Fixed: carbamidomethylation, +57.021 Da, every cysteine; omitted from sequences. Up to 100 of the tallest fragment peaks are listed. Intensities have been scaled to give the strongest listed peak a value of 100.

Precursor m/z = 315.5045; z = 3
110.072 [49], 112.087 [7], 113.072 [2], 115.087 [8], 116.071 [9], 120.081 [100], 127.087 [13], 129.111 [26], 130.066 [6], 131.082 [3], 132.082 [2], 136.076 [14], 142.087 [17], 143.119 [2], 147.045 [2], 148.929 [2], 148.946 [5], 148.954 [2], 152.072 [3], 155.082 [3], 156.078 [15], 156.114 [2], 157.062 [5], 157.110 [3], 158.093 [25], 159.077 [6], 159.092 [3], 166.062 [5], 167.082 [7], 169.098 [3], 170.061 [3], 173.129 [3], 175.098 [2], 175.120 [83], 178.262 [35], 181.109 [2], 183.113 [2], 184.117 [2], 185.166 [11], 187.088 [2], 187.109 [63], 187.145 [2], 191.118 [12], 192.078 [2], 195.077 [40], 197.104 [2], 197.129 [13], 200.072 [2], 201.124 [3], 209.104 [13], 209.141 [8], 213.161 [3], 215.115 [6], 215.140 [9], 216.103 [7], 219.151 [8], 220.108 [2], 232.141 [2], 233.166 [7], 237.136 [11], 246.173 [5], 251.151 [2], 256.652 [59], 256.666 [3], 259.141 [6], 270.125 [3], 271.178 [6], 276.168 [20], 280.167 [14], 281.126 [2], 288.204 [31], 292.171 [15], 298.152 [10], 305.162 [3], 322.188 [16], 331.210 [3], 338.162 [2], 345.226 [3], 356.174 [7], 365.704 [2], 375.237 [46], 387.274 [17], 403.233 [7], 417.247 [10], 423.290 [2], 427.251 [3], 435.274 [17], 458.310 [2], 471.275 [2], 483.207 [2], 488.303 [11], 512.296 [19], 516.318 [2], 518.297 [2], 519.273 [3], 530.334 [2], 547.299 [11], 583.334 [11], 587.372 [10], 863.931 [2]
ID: DVFAHVTR, probability 99%
Formula: C42H65N13O12 | Precursor mass error: +4.3 ppm | Share of listed intensity explained: 50% | Observed mass: 943.492 Da | Residues whose order the peaks leave open: D1-V2
Interpreted peaks:
110.072  H immonium
112.087  R-NH3 immonium
120.081  F immonium
157.110  y1-H2O
158.093  y1-NH3
173.129  internal VT-CO
175.120  y1
181.109  internal AH-CO
183.113  internal VT-H2O
187.109  a2
201.124  internal VT
209.104  internal AH
209.141  internal HV-CO
237.136  internal HV
256.652  y4++
259.141  y2-NH3
276.168  y2
292.171  y5++
356.174  internal FAH
365.704  y6++
375.237  y3
512.296  y4
583.334  y5

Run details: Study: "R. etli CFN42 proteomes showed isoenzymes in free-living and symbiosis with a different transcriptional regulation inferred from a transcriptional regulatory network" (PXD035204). The sample is from Rhizobium etli CFN 42. Conditions of this sample: strain: CFN42; material: bacteroids from root nodules; setting: symbiosis with Phaseolus vulgaris; time: 18 days post-inoculation. Enzyme used for proteolysis: trypsin. Peptides were fragmented with HCD and the spectra were recorded on LTQ.